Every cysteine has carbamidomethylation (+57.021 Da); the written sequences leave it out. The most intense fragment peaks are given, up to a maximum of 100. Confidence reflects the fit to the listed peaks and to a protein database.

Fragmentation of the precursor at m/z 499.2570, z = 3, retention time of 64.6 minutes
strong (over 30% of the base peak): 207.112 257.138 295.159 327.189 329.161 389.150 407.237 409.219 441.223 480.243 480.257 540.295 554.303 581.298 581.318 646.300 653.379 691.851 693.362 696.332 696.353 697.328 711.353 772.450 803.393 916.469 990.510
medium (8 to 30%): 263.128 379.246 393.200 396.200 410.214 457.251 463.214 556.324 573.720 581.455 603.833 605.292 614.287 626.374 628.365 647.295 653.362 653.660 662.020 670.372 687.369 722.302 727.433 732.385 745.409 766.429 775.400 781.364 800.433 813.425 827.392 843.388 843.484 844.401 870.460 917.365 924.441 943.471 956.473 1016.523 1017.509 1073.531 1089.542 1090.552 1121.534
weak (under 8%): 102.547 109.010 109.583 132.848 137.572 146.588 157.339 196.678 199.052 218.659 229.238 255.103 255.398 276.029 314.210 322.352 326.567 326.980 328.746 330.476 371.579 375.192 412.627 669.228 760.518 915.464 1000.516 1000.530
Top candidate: IGVHFVFDTAFSR
Confidence: 99%
Mass error: -8.5 ppm | Share of listed intensity explained: 37% | Bonds covered: 8 of 12 | Protein: Cytosolic iron-sulfur assembly component 3 (CIAO3, Q9H6Q4)
Matched peaks: 327.189 (b(6)²⁺) | 379.246 (a(4)) | 407.237 (b(4)) | 409.219 (y(3)) | 441.223 (GVHF internal) | 463.214 (VFDT internal) | 480.257 (y(4)) | 554.303 (b(5)) | 581.298 (y(5)) | 605.292 (y(10)-NH3²⁺) | 653.379 (b(6)) | 691.851 (y(12)²⁺) | 696.332 (y(6)) | 772.450 (a(7)) | 800.433 (b(7)) | 843.388 (y(7)) | 915.464 (b(8)) | 924.441 (y(8)-H2O) | 1016.523 (b(9)) | 1089.542 (y(9)) | 1090.552 (y(9) iso1)

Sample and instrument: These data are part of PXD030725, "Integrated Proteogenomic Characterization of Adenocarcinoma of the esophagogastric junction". Source organism: Homo sapiens. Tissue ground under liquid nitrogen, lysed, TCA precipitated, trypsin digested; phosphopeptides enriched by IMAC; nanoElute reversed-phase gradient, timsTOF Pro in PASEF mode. The sample: material: esophagogastric junction tissue. Peptides were generated by digestion with trypsin.